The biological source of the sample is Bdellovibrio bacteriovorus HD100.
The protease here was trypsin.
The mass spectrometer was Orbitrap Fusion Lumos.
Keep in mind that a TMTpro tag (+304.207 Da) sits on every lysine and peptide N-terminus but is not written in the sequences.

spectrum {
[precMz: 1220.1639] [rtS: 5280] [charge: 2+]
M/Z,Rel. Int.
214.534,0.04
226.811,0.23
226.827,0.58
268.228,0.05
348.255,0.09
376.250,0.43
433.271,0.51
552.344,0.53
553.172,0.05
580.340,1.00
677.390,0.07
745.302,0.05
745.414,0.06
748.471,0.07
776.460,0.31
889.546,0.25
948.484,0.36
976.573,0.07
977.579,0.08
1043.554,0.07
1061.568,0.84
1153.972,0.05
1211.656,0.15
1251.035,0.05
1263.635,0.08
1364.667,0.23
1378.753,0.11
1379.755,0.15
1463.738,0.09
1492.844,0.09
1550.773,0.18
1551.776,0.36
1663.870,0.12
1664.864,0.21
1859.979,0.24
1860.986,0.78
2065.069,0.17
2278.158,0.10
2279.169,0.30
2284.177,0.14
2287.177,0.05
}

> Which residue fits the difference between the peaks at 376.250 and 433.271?
They sit 57.021 apart, and that matches glycine (G) (residue mass 57.021).

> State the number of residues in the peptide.
Its length is 22 residues.

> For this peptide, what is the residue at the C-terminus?
Arginine, written R.

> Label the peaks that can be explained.
948.484 y10
1061.568 y11 +L
1263.635 y13 +SD
1364.667 y14 +T
1463.738 y15 +V
1550.773 y16 +S
1663.870 y17 +L
1859.979 y19 +PV
376.250 b1 +A
433.271 b2 +G
580.340 b3 +F
677.390 b4 +P
776.460 b5 +V
889.546 b6 +L
976.573 b7 +S
1378.753 b11
1043.554 y11-18
348.255 a1
552.344 a3
1211.656 precursor-17(2+)
977.579 b7 isotope
1379.755 b11 isotope
1664.864 y17 isotope

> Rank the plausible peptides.
AGFPVLSVTSDLPGSTGVAGFR 0.99

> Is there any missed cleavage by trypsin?
The peptide contains none.